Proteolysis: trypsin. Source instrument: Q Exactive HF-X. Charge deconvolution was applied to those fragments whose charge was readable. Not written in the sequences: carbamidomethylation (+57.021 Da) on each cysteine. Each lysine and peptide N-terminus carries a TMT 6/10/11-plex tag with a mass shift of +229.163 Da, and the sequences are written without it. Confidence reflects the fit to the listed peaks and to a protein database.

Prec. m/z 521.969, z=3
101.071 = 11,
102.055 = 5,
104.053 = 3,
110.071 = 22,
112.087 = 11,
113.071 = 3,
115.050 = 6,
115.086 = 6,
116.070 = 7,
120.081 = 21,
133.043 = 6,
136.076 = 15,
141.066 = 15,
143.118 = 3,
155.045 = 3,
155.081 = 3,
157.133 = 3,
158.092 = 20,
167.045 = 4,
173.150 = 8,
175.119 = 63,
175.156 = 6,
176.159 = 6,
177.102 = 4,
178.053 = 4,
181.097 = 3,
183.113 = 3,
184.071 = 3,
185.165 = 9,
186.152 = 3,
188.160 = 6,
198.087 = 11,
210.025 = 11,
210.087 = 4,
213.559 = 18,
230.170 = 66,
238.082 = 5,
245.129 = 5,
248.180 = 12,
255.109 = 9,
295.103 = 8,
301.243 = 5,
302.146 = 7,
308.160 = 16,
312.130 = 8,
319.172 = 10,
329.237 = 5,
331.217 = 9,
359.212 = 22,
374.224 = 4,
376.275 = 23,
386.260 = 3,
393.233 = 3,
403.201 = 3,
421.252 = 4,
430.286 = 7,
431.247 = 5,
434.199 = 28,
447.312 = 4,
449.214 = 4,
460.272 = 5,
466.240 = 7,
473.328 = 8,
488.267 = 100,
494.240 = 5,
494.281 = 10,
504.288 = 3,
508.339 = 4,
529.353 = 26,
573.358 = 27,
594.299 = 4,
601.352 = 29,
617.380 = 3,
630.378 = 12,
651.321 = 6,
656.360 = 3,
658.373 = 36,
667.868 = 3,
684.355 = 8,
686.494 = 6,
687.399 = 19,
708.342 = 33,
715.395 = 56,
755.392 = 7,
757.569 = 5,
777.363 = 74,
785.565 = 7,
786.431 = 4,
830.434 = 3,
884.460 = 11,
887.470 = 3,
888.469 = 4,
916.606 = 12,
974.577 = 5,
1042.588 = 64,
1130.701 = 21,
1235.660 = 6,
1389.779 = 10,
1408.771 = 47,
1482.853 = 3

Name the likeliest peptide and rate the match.
VKVMVDSGDR - 99%

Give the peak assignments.
104.053 = M immonium, 112.087 = R-NH3 immonium, 158.092 = y1-NH3, 175.119 = y1, 230.170 = cleaved tag, 301.243 = a1, 329.237 = b1, 434.199 = y4, 508.339 = b5++, 686.494 = b2, 757.569 = a3, 785.565 = b3, 916.606 = b4, 1130.701 = b6, 1235.660 = y9, 1389.779 = b9

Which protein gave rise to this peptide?
Ral GTPase-activating protein subunit beta (RALGAPB, Q86X10), residues 794 to 803.

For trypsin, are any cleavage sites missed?
1 found, after K2.

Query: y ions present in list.
y1, y4 and y9.

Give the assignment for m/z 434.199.
The ion at m/z 434.199 is y4, corresponding to the last 4 residues (SGDR), charge 1+.